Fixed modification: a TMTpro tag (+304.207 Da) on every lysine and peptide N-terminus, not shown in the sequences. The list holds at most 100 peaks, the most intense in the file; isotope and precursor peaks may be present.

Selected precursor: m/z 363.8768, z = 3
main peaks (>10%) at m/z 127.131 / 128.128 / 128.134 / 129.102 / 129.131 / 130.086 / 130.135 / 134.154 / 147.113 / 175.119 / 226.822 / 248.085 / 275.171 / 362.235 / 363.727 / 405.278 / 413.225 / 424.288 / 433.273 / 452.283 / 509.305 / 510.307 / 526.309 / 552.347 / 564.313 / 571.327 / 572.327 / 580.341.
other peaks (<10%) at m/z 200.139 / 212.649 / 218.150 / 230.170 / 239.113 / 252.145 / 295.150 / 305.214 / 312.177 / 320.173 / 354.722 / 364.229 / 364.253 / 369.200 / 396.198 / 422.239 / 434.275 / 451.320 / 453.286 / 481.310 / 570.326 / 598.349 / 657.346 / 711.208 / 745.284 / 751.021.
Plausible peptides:
  GAMLTHR | 99%
Mass error: +0.0 ppm | Share of listed intensity explained: 37% | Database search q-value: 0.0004 | Measured neutral mass: 1088.609 Da
Explained peaks: 175.119 y1, 312.177 y2, 413.225 y3, 526.309 y4, 657.346 y5, 362.235 b1, 433.273 b2, 564.313 b3, 295.150 y2-NH3, 396.198 y3-NH3, 320.173 y5-H2O(2+), 405.278 a2, 305.214 tag ion, 127.131 reporter ion, 128.128 reporter ion, 128.134 reporter ion, 129.131 reporter ion, 130.135 reporter ion, 134.154 reporter ion, 434.275 b2+i

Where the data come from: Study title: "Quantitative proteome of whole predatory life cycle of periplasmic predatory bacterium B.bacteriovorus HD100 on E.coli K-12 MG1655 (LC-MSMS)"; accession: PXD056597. Biological source: Bdellovibrio bacteriovorus HD100. Conditions of this sample: strain: HD100 and K-12 MG1655; material: cell pellet; genotype: wild type; medium: Ca/HEPES buffer. The proteins were cleaved with trypsin. The instrument in this experiment was Orbitrap Fusion Lumos.